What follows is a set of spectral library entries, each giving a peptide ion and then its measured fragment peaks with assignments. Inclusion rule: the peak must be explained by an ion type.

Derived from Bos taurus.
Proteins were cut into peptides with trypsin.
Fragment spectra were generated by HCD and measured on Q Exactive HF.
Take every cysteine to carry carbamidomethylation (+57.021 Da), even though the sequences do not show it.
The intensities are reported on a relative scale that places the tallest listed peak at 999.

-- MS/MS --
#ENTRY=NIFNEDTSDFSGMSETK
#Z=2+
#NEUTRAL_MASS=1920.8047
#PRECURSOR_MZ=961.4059
mz  I  Ion
120.081  175  imm. F
147.111  41  y1
200.139  999  a2
228.134  403  b2
244.093  47  internal NE
248.161  88  y2
262.119  109  internal FN
359.117  30  internal NED
359.187  34  y3-H2O
375.202  125  b3
377.198  30  y3
464.234  172  y4
595.269  44  y5
618.280  33  b5
652.294  134  y6
739.328  181  y7
886.395  168  y8
1001.421  111  y9
1088.449  165  y10
1189.505  169  y11
1286.508  35  y12-H2O
1304.526  224  y12
1415.545  43  y13-H2O
1433.568  124  y13
1529.598  28  y14-H2O
1530.592  36  y14-NH3
1547.615  180  y14
1677.678  48  y15-NH3
1694.698  131  y15
How sure: 99%